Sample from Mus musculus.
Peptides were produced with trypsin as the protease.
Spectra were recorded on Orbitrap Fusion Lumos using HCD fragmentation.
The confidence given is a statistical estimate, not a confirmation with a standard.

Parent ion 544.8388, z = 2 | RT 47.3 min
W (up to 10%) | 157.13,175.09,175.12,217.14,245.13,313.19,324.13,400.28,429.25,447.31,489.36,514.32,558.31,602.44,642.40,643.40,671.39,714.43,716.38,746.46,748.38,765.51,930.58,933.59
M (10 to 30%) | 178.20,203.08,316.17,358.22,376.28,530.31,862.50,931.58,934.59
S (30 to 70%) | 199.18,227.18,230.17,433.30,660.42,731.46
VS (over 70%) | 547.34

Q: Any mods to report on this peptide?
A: Yes, the following: a TMT 6/10/11-plex tag on K8.

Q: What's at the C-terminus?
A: Lysine, symbol K.

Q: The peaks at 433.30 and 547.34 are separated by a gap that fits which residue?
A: The observed gap, 114.04, agrees with the residue mass of asparagine (N), 114.04.

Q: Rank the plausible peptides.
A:
  ILMAINGK[TMT6plex] [99%]

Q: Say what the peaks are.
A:
- internal MA-CO, 175.09
- a2, 199.18
- internal MA, 203.08
- internal LM-CO, 217.14
- b2, 227.18
- intact tag, 230.17
- internal LM, 245.13
- internal LMA, 316.17
- b3, 358.22
- y1, 376.28
- b4, 429.25
- y2, 433.30
- y3-NH3, 530.31
- y3, 547.34
- y4-NH3, 643.40
- y4, 660.42
- y5-NH3, 714.43
- y5, 731.46
- y6, 862.50

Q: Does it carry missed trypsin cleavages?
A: There are none.

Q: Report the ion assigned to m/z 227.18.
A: The ion observed at m/z 227.18 is b2. It represents the first 2 residues (IL), charge 1+.

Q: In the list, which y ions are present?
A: y1, y2, y3, y4, y5 and y6.